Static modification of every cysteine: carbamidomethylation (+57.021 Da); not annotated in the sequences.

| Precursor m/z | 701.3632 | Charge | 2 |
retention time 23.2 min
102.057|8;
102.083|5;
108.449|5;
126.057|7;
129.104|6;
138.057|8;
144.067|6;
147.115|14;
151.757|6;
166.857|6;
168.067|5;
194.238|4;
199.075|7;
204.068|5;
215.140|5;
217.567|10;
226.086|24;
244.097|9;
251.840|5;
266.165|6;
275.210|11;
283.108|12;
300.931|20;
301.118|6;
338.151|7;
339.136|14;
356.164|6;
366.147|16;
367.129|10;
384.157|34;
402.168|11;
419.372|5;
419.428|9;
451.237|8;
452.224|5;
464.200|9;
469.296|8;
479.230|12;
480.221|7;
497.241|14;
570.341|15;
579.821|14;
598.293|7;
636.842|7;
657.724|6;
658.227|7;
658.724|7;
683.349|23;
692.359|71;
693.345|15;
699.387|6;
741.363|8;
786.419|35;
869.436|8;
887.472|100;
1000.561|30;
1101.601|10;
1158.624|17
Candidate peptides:
- ENGTITSETGHKK, 99%
Modifications: none; Theoretical neutral mass: 1400.6896 Da; Backbone bonds with an ion: 11 of 12; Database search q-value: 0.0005; Species: Brochothrix thermosphacta; Measured neutral mass: 1400.712 Da; Order not fixed by the main ion series: G10-H11
Peak annotations: y1+ (147.115) | y2+ (275.210) | y4+ (469.296) | y5+ (570.341) | y6+ (699.387) | y7+ (786.419) | y8+ (887.472) | y9+ (1000.561) | y10+ (1101.601) | y11+ (1158.624) | y11++ (579.821) | y12++ (636.842) | b2+ (244.097) | b3+ (301.118) | b4+ (402.168) | y1-H2O+ (129.104) | b2-H2O+ (226.086) | b3-H2O+ (283.108) | b4-H2O+ (384.157) | b5-H2O+ (497.241) | b6-H2O+ (598.293) | a1+ (102.057) | parent-H2O++ (692.359) | int TI (215.140) | int HK (266.165)

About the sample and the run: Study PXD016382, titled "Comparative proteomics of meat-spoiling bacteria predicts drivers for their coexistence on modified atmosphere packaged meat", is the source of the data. Conditions of this sample: material: bacterial cells; medium: meat simulation medium; time: exponential growth phase. Protease used: trypsin. The peptide ions were fragmented by HCD; the mass spectrometer was Q Exactive HF-X.